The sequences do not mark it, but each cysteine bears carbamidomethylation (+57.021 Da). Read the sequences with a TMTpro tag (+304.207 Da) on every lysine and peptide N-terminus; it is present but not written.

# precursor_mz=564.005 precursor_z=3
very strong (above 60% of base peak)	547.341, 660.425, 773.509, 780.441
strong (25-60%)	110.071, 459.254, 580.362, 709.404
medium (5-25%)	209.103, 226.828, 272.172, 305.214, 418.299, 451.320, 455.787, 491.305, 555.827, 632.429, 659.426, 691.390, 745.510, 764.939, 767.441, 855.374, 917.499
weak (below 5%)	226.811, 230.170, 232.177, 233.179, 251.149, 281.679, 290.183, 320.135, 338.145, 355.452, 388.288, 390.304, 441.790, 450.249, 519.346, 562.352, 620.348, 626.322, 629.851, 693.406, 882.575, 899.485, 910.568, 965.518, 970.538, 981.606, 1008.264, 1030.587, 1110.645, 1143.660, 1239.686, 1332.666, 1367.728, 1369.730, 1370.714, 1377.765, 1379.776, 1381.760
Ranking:
1. LEIIHAEEK (confidence 99%)
Mods: only the fixed ones; Chemical formula: C64[13C]14H130N14[15N]4O22; Calculated mass: 1688.9958 Da; Bonds covered: 8 of 8; Residues whose order the peaks leave open: none
Fragment assignments:
| m/z | ion |
|---|---|
| 660.425 | b3 |
| 773.509 | b4 |
| 547.341 | b2 |
| 780.441 | y4 |
| 110.071 | immonium H |
| 709.404 | y3 |
| 459.254 | y5(2+) |
| 580.362 | y2 |
| 455.787 | b5(2+) |
| 451.320 | y1 |
| 917.499 | y5 |
| 418.299 | b1 |
| 632.429 | a3 |
| 745.510 | a4 |
| 555.827 | b7(2+) |
| 491.305 | b6(2+) |
| 209.103 | internal HA |
| 691.390 | y3-18 |
| 305.214 | cleaved tag |
| 1030.587 | y6 |
| 519.346 | a2 |
| 450.249 | y5-18(2+) |
| 910.568 | b5 |
| 338.145 | internal HAE |
| 562.352 | y2-18 |
| 320.135 | internal HAE-18 |
| 620.348 | b8(2+) |
| 251.149 | internal IH |
| 390.304 | a1 |
| 1239.686 | b8 |
| 281.679 | y2-18(2+) |
| 981.606 | b6 |
| 1143.660 | y7 |
| 882.575 | a5 |
| 1110.645 | b7 |
| 899.485 | y5-18 |

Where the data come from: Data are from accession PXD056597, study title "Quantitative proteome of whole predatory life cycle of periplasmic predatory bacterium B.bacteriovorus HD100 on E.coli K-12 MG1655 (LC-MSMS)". Sample species: Bdellovibrio bacteriovorus HD100. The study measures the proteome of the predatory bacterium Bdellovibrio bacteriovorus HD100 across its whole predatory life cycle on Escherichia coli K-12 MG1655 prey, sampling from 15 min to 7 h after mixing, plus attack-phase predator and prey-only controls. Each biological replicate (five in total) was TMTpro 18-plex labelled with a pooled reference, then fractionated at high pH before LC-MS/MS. Sample conditions: strain: HD100 and K-12 MG1655; material: cell pellet; genotype: wild type; medium: Ca/HEPES buffer. The proteins underwent trypsin digestion. The instrument was Orbitrap Fusion Lumos.